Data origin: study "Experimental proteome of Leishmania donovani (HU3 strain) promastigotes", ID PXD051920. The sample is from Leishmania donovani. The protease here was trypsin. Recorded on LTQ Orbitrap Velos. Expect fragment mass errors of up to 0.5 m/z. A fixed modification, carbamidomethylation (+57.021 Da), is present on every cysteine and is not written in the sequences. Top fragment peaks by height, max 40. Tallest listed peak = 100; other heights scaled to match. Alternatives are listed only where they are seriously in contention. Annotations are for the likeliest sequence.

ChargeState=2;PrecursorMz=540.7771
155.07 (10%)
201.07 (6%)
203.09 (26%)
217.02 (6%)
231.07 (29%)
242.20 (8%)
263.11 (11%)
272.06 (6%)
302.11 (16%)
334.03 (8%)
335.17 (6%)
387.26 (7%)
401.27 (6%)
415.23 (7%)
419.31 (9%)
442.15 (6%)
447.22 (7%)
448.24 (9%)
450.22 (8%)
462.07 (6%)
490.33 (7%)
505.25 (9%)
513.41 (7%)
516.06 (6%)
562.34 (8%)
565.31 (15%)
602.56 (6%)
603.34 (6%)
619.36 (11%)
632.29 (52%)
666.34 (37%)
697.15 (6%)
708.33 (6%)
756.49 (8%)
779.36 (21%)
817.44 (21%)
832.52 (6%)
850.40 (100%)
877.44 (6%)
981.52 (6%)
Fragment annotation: [(850.40, "y8"), (666.34, "y6"), (231.07, "b2"), (203.09, "a2"), (779.36, "y7"), (302.11, "b3"), (565.31, "y5"), (450.22, "y4"), (415.23, "b4"), (387.26, "a4"), (832.52, "y8-H2O"), (981.52, "y9")]
Interpretation: VMALTDTAMK
Chance of being right: 99%
Competing matches: -
PTMs: none
Formula: C45H81N11O15S2
Theoretical neutral mass: 1079.5355 Da
Share of listed intensity explained: 52%
Precursor neutral mass: 1079.540 Da